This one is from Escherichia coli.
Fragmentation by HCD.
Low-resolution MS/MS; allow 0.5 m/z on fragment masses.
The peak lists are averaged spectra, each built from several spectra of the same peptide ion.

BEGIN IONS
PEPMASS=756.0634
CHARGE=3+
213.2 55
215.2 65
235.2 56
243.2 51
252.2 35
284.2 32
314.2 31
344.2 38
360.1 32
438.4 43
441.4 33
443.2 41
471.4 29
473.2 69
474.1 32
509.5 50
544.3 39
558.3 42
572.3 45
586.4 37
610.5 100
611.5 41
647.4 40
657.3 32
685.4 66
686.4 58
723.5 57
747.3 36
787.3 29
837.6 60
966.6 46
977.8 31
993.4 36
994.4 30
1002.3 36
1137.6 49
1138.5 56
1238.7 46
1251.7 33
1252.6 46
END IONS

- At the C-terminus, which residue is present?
  K, that is, lysine.

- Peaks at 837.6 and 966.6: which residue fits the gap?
  Taking the difference yields 129.0, in agreement with glutamate (E), residue mass 129.0.

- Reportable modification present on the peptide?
  Yes. To be listed: a heavy SILAC label on L15.

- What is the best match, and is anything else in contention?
  IEDDIVITETGNENL(+6)TASVVK
How sure: near certain, 99%
Other possibilities: none

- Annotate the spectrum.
  a2 215.2, b2 243.2, y5^2 252.2, b4 473.2, b5 or y6-H2O 586.4, b6 685.4, y7 723.5, y8 837.6, y9 966.6, b19-H2O^2 1002.3, y11 1137.6, y12 1238.7